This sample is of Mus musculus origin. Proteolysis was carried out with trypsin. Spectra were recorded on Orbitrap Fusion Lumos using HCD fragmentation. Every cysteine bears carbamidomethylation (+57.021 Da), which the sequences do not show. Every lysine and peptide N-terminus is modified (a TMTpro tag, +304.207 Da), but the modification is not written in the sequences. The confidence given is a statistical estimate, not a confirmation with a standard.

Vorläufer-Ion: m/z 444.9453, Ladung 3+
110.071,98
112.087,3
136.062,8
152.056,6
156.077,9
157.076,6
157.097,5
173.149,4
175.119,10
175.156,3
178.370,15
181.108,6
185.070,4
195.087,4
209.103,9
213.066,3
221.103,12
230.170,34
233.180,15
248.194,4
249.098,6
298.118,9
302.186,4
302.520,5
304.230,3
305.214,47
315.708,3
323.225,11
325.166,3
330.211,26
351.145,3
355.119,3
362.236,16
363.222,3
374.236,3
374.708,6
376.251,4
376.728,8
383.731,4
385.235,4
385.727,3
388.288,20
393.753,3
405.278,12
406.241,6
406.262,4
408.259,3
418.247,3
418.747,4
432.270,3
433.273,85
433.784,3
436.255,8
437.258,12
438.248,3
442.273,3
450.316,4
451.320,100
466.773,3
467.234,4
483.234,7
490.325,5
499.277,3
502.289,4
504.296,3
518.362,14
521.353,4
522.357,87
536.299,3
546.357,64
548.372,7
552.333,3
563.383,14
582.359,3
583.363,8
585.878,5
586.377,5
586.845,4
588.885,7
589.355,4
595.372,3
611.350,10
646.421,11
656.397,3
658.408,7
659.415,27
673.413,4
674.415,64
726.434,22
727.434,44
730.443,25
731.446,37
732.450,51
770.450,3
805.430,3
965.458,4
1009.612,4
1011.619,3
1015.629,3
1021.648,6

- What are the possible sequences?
  1) GALQHAK, secure, 99%

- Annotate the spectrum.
  H immonium 110.071 | int. HA-CO 181.108 | int. HA 209.103 | whole tag 305.214 | y3(2+) 330.211 | b1 362.236 | y4-NH3(2+) 385.727 | a2 405.278 | b5(2+) 406.241 | b2 433.273 | y5-NH3(2+) 442.273 | y1 451.320 | a3 518.362 | y2 522.357 | b3 546.357 | a4 646.421 | y3 659.415 | b4 674.415 | y4-NH3 770.450